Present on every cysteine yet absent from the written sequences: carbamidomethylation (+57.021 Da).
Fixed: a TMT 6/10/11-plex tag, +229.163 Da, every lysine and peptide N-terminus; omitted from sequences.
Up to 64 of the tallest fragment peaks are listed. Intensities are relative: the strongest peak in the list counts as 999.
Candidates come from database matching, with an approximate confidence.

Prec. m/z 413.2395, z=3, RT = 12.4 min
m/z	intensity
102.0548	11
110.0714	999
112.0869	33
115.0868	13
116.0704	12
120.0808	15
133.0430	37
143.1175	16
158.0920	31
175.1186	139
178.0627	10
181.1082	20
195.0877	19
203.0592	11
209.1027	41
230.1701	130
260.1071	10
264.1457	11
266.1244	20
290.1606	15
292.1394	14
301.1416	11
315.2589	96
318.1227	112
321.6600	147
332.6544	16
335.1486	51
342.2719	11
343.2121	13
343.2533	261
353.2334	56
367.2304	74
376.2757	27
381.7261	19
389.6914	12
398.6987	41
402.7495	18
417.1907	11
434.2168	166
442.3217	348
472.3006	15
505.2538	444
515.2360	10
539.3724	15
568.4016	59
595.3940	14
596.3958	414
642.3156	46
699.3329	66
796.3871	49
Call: IVPGHAVCR 99%
Modified residues: only the fixed ones
Chemical formula: C51[13C]4H93N16[15N]O13S
Precursor error: +0.2 ppm
Intensity explained: 92%
Bond coverage: 8 of 8
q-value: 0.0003
Source protein: Semaphorin 4C (LOC107049953, A0A8V0ZKQ5)
Ion assignments:
102.0548	11	?
110.0714	999	imm H
112.0869	33	imm R-NH3
115.0868	13	?
116.0704	12	?
120.0808	15	?
133.0430	37	imm C(cam)
143.1175	16	?
158.0920	31	y1-NH3
175.1186	139	y1
178.0627	10	?
181.1082	20	internal HA-CO
195.0877	19	internal GH
203.0592	11	?
209.1027	41	internal HA
230.1701	130	intact tag
260.1071	10	internal VC
264.1457	11	?
266.1244	20	internal GHA
290.1606	15	?
292.1394	14	internal PGH
301.1416	11	?
315.2589	96	a1
318.1227	112	y2-NH3
321.6600	147	y5^2
332.6544	16	?
335.1486	51	y2
342.2719	11	?
343.2121	13	?
343.2533	261	b1
353.2334	56	?
367.2304	74	b5^2
376.2757	27	?
381.7261	19	?
389.6914	12	?
398.6987	41	y7^2
402.7495	18	b6^2
417.1907	11	y3-NH3
434.2168	166	y3
442.3217	348	b2
472.3006	15	?
505.2538	444	y4
515.2360	10	?
539.3724	15	b3
568.4016	59	a4
595.3940	14	?
596.3958	414	b4
642.3156	46	y5
699.3329	66	y6
796.3871	49	y7

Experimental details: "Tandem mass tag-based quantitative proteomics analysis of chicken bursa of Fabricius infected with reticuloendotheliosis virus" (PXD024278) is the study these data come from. Sample organism: Gallus gallus. Conditions of this sample: strain: specific-pathogen-free chicken; material: bursa of Fabricius; fraction: 5. Proteolytic enzyme: trypsin. The fragmentation method was HCD, and the measurements were made on Q Exactive Plus.